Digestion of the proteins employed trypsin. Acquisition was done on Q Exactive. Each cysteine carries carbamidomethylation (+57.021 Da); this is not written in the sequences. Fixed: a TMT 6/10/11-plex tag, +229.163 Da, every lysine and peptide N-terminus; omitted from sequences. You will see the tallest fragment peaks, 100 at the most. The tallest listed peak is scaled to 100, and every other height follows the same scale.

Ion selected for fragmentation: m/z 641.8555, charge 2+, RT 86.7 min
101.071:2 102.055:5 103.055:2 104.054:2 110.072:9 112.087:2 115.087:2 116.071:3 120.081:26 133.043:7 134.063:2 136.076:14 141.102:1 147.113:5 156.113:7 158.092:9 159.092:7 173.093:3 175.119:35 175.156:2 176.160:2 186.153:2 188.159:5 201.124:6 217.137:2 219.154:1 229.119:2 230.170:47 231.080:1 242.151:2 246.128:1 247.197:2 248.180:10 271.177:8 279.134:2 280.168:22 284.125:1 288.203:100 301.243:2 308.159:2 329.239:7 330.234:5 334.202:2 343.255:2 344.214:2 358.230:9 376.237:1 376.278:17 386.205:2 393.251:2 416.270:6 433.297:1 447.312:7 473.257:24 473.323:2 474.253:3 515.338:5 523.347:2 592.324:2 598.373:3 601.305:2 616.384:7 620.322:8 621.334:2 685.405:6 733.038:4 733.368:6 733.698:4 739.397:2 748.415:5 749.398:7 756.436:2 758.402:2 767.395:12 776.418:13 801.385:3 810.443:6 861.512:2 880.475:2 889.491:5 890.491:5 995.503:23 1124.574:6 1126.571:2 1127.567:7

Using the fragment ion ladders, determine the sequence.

Precursor: m/z 641.8555; charge: 2+; neutral mass: 1281.696 Da.

y series read C-terminus first; origin at water plus a proton (19.018):
y1 175.119: +156.101 = R
y2 288.203: +113.084 = L/I
y? 810.443: +522.240 = a gap, left open
Taking the last y ion from MH+ leaves 472.26 = a gap that may be D + Q, or E + N, or G + W, after taking off the terminal +229.16 (this step gives no order)

Reading the b ions from the N-terminus, with a proton (1.007) as the start:
b1 358.230: +357.223 = Q with the terminal +229.16
b2 473.257: +115.027 = D
b3 620.322: +147.065 = F
b4 767.395: +147.073 = F
b5 880.475: +113.080 = L/I
b6 995.503: +115.028 = D
From the last b ion up to MH+ less water: 269.19 = a gap that may be L/I + R (this step gives no order)

The peptide QDFFIDLR is the match, with a theoretical mass of 1281.692 Da. These steps cannot tell L from I.

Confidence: 0.99
Peak assignments: 101.071 imm Q, 112.087 imm R-NH3, 120.081 imm F, 158.092 y1-NH3, 175.119 y1, 201.124 ID-CO internal, 229.119 ID internal, 230.170 intact tag, 271.177 y2-NH3, 288.203 y2, 330.234 a1, 358.230 b1, 386.205 y3-NH3, 473.257 b2, 592.324 a3, 620.322 b3, 739.397 a4, 767.395 b4, 810.443 y6, 880.475 b5, 995.503 b6